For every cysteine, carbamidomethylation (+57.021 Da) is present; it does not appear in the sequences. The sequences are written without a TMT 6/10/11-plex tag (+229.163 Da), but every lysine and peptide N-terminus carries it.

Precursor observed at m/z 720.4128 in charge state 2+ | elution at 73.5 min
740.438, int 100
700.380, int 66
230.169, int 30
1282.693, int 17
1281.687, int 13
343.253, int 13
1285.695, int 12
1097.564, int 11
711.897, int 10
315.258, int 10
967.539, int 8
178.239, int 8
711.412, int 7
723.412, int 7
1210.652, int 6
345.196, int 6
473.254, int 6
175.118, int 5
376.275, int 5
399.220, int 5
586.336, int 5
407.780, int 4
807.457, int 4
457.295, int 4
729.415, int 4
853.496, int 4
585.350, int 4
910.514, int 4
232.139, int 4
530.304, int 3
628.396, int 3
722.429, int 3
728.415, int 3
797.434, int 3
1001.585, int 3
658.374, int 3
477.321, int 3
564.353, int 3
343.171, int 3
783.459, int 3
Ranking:
  INQDPLGIQGR (confidence 99%)
Chemical formula: C59[13C]4H107N18[15N]O19
Monoisotopic mass: 1438.8095 Da
Intensity explained: 69%
Bond coverage: 9 of 10
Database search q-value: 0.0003
Neutral mass: 1438.811 Da
Order not shown by the fragments: I8-Q9
Peaks accounted for: y1+ at 175.118; whole tag at 230.169; y2+ at 232.139; a1+ at 315.258; y3-NH3+ at 343.171; b1+ at 343.253; b2+ at 457.295; y5+ at 530.304; b3+ at 585.350; b4+ at 700.380; prec-NH3++ at 711.897; y7-NH3+ at 723.412; y7+ at 740.438; b5+ at 797.434; b6+ at 910.514; b7+ at 967.539; y10+ at 1097.564

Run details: In terms of species, the sample is from Felis catus. Recorded for this sample: material: kidney cortex. The digest was prepared with trypsin. Mass spectrometer used: Orbitrap Fusion Lumos.